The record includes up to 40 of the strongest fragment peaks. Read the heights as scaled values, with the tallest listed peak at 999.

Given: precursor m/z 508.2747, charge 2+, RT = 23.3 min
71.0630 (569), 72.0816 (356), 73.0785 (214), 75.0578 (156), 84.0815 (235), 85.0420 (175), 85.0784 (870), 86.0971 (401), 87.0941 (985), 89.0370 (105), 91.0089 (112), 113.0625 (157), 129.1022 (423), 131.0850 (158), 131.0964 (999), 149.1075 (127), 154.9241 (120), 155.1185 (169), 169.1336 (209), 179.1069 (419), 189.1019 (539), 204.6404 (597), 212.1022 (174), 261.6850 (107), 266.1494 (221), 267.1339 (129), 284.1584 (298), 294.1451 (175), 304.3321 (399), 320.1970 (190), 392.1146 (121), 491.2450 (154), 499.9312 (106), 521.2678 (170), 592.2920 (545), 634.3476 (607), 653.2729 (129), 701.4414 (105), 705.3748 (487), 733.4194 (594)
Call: NPVITDQTK (99%)
Monoisotopic mass: 1014.5346 Da | Share of listed intensity explained: 23% | Bonds covered: 4 of 8 | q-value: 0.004 | Order not fixed by the main ion series: N1-P2, D6-K9
Ions assigned: 491.2450 is y4; 592.2920 is y5; 705.3748 is y6; 212.1022 is b2; 129.1022 is y1-H2O; 294.1451 is b3-NH3; 72.0816 is imm(V); 84.0815 is imm(K-NH3); 86.0971 is imm(L/I)

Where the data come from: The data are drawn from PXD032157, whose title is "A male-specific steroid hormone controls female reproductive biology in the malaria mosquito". Derived from Anopheles gambiae str. PEST. The study asks which steroid hormones control female post-mating biology in Anopheles gambiae and identifies a male-specific ecdysteroid (3D20E) and its activating phosphatase. For proteomics, 15N-labelled virgin females were mated to unlabelled males, and female atria were collected at 3, 12 and 24 hours post-mating, alongside virgin atria and virgin male accessory glands, to identify male ejaculate proteins. Soluble (supernatant) and insoluble (pellet) fractions were analysed separately. The sample: material: female atrium (lower reproductive tract); treatment: mated to unlabelled male; time: 24 hours post-mating; extract: pellet (insoluble fraction). Enzyme used for proteolysis: trypsin. For these measurements the instrument was Q Exactive HF and fragmentation was done by HCD.